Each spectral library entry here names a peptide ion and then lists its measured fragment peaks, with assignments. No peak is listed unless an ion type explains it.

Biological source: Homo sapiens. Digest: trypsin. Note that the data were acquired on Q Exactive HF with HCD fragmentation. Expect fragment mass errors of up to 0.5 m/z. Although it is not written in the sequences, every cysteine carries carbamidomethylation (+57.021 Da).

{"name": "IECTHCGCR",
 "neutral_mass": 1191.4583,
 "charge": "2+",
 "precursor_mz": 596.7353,
 "msms": [[175.19, 329, "y1"], [215.18, 489, "a2"], [243.15, 311, "b2"], [335.20, 92, "y2"], [345.24, 490, "y5^2"], [392.21, 340, "y3"], [395.77, 228, "y6^2"], [403.22, 117, "b3"], [475.81, 445, "y7^2"], [486.32, 115, "b4-H2O"], [535.17, 148, "y4-NH3"], [540.31, 375, "y8^2"], [552.19, 999, "y4"], [553.30, 154, "y4 iso1"], [613.30, 90, "a5"], [689.31, 636, "y5"], [690.23, 142, "y5 iso1"], [790.35, 646, "y6"], [791.32, 156, "y6 iso1"], [933.30, 106, "y7-NH3"], [950.44, 815, "y7"], [951.40, 247, "y7 iso1"], [1079.38, 455, "y8"], [1080.40, 95, "y8 iso1"]]}
P(correct): 0.99

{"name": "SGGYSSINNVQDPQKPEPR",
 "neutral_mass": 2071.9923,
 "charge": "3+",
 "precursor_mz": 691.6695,
 "msms": [[136.14, 677, "imm(Y)"], [145.18, 122, "b2"], [157.14, 63, "y1-H2O"], [175.12, 123, "y1"], [201.21, 78, "y3^2"], [202.18, 187, "b3"], [270.13, 84, "b6^2"], [272.21, 464, "y2"], [337.15, 192, "a4"], [426.21, 85, "y7^2"], [498.31, 479, "y4"], [499.24, 82, "y4 iso1"], [597.39, 87, "y10^2"], [626.34, 105, "y5"], [654.59, 63, "y11^2"], [711.37, 98, "y12^2"], [768.01, 72, "y13^2"], [811.64, 60, "y14^2"], [851.49, 999, "y7"], [852.50, 217, "y7 iso1"], [855.04, 94, "y15^2"], [966.49, 182, "y8"], [1077.56, 70, "y9-NH3"], [1094.61, 246, "y9"], [1095.63, 82, "y9 iso1"], [1193.79, 91, "y10"], [1307.70, 74, "y11"], [1421.83, 56, "y12"]]}
P(correct): 0.99

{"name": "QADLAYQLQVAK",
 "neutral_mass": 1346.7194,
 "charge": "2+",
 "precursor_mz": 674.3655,
 "msms": [[129.14, 999, "y1-H2O"], [136.13, 614, "imm(Y)"], [147.09, 774, "y1"], [172.15, 488, "a2"], [200.17, 880, "b2 or y2-H2O"], [218.14, 580, "y2"], [297.12, 781, "b3-H2O"], [298.12, 955, "b3-NH3"], [315.13, 482, "b3"], [317.21, 462, "y3"], [411.19, 713, "b4-NH3"], [412.17, 242, "b4-NH3 iso1"], [427.22, 270, "y4-H2O"], [428.24, 435, "b4"], [445.24, 590, "y4"], [481.24, 479, "b5-H2O"], [558.37, 728, "y5"], [559.32, 282, "y5 iso1"], [669.41, 296, "y6-NH3"], [686.42, 537, "y6"], [772.39, 572, "b7-H2O"], [849.51, 850, "y7"], [885.44, 355, "b8-H2O"], [920.51, 800, "y8"], [1013.47, 340, "b9-H2O"], [1148.65, 372, "y10"]]}
P(correct): 0.99

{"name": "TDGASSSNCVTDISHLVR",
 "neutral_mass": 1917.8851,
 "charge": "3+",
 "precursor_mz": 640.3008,
 "msms": [[157.19, 65, "y1-H2O"], [173.16, 136, "b4^2"], [175.12, 249, "y1"], [189.12, 252, "a2"], [199.14, 104, "b2-H2O"], [217.12, 408, "b2"], [256.12, 105, "b3-H2O or y2-H2O"], [274.11, 561, "b3 or y2"], [317.16, 93, "a4"], [327.18, 74, "b4-H2O"], [345.19, 124, "b4"], [362.94, 80, "y6^2"], [370.23, 69, "y3-NH3"], [387.26, 178, "y3"], [414.19, 67, "b5-H2O"], [470.88, 99, "y8^2"], [524.33, 191, "y4"], [525.31, 90, "y4 iso1"], [594.37, 65, "y5-NH3"], [611.40, 519, "y5"], [612.40, 181, "y5 iso1"], [724.48, 453, "y6"], [725.46, 180, "y6 iso1"], [839.52, 327, "y7"], [840.46, 181, "y7 iso1"], [923.49, 65, "y8-NH3"], [940.53, 999, "y8"], [941.54, 510, "y8 iso1"], [1039.62, 340, "y9"], [1040.61, 219, "y9 iso1"], [1199.60, 200, "y10"], [1200.62, 139, "y10 iso1"], [1313.62, 79, "y11"]]}
P(correct): 0.98